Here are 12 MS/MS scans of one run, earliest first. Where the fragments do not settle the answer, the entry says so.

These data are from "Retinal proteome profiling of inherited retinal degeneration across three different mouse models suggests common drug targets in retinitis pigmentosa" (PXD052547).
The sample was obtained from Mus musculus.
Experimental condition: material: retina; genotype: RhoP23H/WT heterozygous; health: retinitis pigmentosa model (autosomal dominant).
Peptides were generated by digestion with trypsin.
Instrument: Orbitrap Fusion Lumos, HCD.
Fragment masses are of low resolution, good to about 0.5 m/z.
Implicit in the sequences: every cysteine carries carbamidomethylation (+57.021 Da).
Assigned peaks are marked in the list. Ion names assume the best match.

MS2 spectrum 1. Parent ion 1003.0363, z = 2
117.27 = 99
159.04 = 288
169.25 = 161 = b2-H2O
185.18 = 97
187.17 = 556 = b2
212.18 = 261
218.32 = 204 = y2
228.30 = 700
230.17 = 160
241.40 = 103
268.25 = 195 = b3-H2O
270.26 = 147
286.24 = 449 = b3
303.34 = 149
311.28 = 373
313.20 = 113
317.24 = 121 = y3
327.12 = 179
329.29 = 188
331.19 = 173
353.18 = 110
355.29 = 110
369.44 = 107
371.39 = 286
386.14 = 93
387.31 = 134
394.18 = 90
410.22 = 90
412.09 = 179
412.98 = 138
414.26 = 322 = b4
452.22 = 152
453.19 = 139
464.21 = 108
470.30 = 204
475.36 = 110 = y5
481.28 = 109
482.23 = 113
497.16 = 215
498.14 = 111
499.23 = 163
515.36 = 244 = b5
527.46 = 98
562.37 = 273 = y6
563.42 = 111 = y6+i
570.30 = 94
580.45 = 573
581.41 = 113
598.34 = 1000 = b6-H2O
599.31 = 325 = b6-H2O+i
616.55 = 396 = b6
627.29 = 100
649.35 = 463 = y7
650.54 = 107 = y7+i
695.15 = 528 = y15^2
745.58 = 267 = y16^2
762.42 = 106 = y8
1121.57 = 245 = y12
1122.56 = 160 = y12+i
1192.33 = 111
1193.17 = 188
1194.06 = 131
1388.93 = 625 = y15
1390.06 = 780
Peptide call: SVVQTTPVAGSQSLSSGTVAK with an M+1 precursor - 0.90

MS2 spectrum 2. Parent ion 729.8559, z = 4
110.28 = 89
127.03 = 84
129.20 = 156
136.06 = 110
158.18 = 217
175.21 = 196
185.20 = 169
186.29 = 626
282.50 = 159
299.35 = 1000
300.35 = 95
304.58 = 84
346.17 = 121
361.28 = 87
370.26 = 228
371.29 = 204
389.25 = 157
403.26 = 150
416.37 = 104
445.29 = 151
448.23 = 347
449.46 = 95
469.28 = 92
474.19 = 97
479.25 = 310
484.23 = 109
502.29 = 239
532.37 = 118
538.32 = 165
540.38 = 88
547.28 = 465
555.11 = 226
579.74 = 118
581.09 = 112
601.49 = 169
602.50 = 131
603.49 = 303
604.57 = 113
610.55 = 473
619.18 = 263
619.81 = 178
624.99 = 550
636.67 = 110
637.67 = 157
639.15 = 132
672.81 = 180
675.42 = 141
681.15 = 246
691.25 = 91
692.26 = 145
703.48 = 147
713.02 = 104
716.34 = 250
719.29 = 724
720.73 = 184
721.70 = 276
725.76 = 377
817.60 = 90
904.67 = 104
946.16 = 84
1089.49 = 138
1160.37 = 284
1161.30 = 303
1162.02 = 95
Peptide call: none found

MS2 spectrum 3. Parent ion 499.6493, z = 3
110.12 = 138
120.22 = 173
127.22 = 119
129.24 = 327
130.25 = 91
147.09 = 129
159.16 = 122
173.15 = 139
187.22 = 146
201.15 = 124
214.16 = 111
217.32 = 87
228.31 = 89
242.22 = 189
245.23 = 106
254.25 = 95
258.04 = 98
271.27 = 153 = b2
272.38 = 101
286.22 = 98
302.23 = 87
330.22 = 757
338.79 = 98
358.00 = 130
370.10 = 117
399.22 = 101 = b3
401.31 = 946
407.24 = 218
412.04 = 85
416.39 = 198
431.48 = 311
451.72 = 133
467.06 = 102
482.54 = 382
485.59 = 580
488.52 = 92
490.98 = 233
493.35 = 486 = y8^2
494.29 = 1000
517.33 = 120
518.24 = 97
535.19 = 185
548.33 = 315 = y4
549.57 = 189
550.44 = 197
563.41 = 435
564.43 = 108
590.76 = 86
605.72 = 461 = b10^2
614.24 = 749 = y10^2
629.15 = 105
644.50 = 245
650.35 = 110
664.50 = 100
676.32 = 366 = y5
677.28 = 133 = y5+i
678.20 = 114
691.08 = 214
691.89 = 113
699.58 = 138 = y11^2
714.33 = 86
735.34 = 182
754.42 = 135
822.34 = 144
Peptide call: VK(carb)QLPLVKPYLR - 0.90

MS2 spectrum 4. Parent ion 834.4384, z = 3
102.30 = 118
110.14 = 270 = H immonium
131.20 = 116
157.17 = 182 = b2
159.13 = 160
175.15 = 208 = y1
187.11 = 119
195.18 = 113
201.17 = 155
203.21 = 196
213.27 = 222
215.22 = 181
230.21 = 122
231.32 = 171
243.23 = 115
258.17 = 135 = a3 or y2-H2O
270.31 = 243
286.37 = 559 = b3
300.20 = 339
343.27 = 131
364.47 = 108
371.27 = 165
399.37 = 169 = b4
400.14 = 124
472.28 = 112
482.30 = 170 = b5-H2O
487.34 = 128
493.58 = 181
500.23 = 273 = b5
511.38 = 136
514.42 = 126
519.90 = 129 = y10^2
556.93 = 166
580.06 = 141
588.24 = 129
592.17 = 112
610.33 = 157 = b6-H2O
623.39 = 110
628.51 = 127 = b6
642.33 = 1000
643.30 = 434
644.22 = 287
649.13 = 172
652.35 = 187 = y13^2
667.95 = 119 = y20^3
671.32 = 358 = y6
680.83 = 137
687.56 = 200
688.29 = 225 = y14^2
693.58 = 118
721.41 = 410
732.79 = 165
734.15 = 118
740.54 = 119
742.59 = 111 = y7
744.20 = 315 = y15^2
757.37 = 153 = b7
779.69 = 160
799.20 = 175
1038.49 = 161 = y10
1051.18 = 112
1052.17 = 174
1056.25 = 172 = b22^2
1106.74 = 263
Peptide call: VGELTQEANALAAGHPAQAPAINTR with an M+1 precursor - 0.75; else VGELTQEAN(deam)ALAAGHPAQAPAINTR - 0.10

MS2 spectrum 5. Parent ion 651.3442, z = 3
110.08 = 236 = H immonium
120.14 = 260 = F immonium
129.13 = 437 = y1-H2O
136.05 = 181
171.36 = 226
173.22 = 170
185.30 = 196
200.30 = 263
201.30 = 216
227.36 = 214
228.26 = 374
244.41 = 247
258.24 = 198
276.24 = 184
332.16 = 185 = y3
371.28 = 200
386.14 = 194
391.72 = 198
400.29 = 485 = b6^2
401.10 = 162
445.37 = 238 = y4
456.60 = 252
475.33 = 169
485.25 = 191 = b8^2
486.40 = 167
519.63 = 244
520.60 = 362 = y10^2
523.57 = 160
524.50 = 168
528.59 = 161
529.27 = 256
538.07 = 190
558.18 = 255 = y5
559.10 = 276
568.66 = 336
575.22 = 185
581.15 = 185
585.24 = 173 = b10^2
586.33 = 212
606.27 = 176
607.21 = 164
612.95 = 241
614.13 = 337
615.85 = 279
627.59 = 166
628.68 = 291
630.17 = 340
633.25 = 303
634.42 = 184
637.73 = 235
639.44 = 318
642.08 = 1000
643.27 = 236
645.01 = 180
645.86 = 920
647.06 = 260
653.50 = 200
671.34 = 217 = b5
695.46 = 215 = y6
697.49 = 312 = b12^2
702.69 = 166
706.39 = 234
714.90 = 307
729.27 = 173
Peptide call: DRDHFQLGSLSHLLNAK with an M+1 precursor - 0.90

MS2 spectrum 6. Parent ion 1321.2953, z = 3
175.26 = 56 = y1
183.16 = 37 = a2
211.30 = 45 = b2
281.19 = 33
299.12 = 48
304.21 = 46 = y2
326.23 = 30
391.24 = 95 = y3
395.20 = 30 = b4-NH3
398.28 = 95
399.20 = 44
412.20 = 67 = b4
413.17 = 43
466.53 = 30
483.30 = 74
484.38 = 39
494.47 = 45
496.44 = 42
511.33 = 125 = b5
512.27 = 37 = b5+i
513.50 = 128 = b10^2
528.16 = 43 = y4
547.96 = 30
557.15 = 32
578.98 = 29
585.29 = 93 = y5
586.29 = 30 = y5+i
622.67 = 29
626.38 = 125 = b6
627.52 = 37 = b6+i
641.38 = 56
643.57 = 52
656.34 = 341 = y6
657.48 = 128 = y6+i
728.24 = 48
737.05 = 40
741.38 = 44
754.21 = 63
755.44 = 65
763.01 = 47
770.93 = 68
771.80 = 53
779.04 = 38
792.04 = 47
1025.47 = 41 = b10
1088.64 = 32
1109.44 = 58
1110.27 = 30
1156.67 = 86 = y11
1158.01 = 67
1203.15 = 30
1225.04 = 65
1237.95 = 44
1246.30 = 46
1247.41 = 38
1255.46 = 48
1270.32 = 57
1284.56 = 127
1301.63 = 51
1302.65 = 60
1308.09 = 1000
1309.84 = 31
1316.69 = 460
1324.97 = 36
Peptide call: LPSNVDQSALSCSLSADGMLTFSGPK(carb)VQSGLDAGHSER - 0.25

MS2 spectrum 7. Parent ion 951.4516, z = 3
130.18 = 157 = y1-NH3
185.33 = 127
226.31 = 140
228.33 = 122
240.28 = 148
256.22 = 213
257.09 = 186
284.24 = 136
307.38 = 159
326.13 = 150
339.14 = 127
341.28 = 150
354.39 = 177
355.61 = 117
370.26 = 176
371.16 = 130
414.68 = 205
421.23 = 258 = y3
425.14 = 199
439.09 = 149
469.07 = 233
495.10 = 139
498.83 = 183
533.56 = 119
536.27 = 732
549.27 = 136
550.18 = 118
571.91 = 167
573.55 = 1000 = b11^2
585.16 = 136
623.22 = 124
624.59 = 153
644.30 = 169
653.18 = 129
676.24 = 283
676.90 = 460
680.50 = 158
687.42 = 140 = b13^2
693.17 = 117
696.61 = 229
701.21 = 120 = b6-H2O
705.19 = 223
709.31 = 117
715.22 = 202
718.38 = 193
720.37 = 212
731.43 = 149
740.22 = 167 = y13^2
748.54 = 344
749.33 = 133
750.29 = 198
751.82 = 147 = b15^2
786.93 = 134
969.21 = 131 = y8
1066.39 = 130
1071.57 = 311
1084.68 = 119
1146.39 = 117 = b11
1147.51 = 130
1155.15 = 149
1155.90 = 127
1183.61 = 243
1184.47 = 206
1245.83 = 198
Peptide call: ETGMEK(carb)AGSVLVQAGPWVGYEQANCK - 0.35

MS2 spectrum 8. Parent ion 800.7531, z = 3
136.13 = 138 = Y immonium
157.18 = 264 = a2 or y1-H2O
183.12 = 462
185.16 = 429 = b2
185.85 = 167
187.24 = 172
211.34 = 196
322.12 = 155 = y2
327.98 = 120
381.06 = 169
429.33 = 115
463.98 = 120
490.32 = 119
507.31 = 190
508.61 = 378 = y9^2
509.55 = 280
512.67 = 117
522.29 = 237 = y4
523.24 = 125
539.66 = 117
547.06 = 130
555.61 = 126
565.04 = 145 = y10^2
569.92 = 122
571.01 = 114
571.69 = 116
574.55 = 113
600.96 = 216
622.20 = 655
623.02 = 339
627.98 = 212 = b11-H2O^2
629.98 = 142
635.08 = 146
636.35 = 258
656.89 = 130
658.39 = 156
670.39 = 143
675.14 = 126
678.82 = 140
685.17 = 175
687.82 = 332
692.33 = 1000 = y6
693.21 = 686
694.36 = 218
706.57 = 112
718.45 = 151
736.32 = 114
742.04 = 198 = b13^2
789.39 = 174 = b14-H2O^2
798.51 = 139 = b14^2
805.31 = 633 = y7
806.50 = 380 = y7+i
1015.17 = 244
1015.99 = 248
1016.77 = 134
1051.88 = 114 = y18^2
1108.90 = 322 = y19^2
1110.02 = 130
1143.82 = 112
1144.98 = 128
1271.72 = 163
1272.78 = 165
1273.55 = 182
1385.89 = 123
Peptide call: IANDN(deam)SLNHEYLPILGLAEFR - 0.30; else IANDNSLNHEYLPILGLAEFR with an M+1 precursor - 0.25; else IAN(deam)DNSLNHEYLPILGLAEFR - 0.20; else IANDNSLN(deam)HEYLPILGLAEFR - 0.15

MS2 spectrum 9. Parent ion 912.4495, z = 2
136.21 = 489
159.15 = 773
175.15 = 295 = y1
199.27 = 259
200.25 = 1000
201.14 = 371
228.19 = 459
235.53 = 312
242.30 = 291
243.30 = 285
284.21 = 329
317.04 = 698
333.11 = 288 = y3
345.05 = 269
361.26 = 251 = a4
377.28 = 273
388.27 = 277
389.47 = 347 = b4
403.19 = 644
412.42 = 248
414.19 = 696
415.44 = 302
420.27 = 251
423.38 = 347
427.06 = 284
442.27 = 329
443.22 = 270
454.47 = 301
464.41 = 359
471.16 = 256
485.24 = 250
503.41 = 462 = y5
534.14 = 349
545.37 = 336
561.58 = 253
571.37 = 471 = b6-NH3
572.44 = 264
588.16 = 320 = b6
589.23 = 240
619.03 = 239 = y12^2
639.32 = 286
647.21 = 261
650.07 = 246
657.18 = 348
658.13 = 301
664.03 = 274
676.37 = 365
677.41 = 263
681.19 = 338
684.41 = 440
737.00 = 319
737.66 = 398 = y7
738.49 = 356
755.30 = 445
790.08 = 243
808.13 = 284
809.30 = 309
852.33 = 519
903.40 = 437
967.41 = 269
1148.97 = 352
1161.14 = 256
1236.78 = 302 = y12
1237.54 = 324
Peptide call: GDTDQASN(deam)ILASFGLSAR - 0.50; else GDTDQASNILASFGLSAR with an M+1 precursor - 0.30; else GDTDQ(deam)ASNILASFGLSAR - 0.15

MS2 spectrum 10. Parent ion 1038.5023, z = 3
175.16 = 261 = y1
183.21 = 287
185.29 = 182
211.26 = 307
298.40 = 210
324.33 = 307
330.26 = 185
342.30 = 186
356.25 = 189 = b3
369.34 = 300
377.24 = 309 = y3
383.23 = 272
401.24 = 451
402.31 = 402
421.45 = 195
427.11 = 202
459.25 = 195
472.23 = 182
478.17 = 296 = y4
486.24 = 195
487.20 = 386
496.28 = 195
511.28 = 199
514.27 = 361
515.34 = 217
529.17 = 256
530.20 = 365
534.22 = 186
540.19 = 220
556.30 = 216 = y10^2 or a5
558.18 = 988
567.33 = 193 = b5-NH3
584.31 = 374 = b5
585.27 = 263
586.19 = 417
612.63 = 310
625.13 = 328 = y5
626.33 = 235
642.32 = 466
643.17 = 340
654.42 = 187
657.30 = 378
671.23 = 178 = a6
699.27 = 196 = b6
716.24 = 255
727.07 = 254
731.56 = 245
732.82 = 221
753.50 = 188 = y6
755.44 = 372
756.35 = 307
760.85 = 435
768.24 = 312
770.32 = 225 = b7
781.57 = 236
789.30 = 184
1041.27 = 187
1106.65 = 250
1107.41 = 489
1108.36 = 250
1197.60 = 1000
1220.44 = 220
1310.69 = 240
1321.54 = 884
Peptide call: KQVEVDAQQCMLEILDTAGTEQFTAMR with an M+1 precursor - 0.80

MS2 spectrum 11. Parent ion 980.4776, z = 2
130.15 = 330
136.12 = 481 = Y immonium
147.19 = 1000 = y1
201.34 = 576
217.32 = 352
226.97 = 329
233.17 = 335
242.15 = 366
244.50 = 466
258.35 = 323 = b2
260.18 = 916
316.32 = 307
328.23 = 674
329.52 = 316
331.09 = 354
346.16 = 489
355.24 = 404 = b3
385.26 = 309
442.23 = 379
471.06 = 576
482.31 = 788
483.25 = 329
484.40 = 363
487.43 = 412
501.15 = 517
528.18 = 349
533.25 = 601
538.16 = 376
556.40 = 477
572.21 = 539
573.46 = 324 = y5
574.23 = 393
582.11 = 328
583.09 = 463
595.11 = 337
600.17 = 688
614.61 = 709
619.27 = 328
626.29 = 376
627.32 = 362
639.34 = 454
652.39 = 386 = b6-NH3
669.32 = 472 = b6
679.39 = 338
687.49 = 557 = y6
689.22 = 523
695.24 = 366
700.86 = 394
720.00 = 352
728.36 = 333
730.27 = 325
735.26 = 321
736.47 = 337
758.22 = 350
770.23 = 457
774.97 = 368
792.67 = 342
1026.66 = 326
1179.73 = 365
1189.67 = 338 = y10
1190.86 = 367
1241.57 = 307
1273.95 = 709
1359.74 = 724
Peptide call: KEPQVSTTTHYNHMGTK with an M+1 precursor - 0.95

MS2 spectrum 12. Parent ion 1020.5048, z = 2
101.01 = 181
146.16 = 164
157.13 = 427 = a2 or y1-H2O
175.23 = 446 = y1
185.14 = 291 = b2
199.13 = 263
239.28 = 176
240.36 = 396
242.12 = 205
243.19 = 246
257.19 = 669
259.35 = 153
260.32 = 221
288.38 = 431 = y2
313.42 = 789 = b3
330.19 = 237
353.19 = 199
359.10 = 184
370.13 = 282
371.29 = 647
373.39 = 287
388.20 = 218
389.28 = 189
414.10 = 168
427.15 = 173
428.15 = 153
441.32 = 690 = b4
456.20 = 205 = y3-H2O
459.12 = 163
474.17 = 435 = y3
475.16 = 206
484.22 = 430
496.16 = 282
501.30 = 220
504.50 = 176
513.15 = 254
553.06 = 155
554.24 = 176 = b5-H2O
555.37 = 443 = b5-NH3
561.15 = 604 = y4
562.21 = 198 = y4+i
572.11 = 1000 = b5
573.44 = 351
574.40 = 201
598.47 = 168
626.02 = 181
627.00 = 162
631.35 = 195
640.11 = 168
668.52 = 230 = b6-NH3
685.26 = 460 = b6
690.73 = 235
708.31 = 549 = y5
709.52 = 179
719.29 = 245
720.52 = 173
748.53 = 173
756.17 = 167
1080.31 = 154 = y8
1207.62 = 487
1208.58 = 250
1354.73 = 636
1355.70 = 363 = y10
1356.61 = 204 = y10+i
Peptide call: AIQQMLFQN(deam)QEFSWLR - 0.60; else AIQQMLFQNQ(deam)EFSWLR - 0.30; else AIQQMLFQ(deam)NQEFSWLR - 0.05